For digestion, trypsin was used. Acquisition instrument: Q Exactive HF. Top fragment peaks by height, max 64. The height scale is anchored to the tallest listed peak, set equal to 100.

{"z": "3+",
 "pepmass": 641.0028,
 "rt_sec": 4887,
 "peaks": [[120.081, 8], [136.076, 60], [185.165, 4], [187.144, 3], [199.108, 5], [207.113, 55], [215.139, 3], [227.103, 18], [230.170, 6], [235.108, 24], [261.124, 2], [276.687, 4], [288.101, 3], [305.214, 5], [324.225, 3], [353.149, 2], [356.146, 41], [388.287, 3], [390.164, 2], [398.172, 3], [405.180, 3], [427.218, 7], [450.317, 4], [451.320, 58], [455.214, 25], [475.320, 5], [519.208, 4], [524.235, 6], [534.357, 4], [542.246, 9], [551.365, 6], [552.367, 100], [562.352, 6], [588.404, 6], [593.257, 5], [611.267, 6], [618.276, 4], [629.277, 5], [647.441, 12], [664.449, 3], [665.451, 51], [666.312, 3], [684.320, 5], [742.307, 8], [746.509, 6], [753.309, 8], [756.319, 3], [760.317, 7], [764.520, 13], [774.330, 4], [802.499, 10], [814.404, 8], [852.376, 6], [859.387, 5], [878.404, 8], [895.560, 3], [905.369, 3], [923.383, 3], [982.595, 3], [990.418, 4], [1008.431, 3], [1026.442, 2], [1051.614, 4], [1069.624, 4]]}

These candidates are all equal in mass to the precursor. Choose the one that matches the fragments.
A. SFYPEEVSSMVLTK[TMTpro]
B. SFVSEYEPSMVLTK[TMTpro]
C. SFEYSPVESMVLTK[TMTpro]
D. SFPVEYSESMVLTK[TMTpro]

Best fit: A

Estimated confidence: very high, 99%
What each peak is:
y1+ 451.32
y2+ 552.37
y2++ 276.69
y3+ 665.45
y4+ 764.52
y5+ 895.56
y6+ 982.60
y7+ 1069.62
b2+ 235.11
b3+ 398.17
b6+ 753.31
b7+ 852.38
b9+ 1026.44
y2-H2O+ 534.36
y3-H2O+ 647.44
y3-H2O++ 324.23
y4-H2O+ 746.51
y7-H2O+ 1051.61
b9-H2O+ 1008.43
a2+ 207.11
internal-LT-CO 187.14
internal-PE-CO 199.11
internal-LT 215.14
internal-PE 227.10
internal-YP 261.12
internal-PEE 356.15
internal-YPE 390.16
internal-VSSM 405.18
internal-PEEV 455.21
internal-YPEE 519.21
internal-PEEVS 542.25
internal-PEEVSS 629.28
imm F 120.08
imm Y 136.08
intact tag 305.21